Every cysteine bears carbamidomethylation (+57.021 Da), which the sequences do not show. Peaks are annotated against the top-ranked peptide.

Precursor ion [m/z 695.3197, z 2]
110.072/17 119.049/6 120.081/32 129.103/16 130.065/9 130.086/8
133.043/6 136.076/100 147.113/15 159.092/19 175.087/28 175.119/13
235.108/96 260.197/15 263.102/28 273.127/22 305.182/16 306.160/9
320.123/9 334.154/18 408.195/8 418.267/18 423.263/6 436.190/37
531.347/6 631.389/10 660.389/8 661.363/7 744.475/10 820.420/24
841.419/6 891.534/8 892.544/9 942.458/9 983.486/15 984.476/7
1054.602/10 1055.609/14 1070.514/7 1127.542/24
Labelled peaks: 147.113 (y1) | 305.182 (y3) | 418.267 (y4) | 531.347 (y5) | 660.389 (y6) | 820.420 (y7) | 983.486 (y8) | 1070.514 (y9) | 1127.542 (y10) | 263.102 (b2) | 320.123 (b3) | 129.103 (y1-18) | 130.086 (y1-17) | 235.108 (a2) | 120.081 (immonium F) | 133.043 (immonium C(cam)) | 136.076 (immonium Y)
Ranked matches:
- DFGSYCEILGTK	0.99
Molecular formula: C61H92N14O21S | Calculated mass: 1388.6282 Da | Matched intensity: 59% | Bonds covered: 9 of 11 | Protein: Opine dehydrogenase domain-containing protein (NEMVEDRAFT_v1g179381, A7RLH1) | Species: Nematostella vectensis | Measured neutral mass: 1388.625 Da | Order taken from the database: D1-F2, G10-T11

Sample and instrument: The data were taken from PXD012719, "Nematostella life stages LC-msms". The sample comes from Nematostella vectensis. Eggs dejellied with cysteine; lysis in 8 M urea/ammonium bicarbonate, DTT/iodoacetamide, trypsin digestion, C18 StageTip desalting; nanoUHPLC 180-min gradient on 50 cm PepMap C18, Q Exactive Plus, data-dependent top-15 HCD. The peptides result from digestion with trypsin. MS/MS fragmentation: HCD.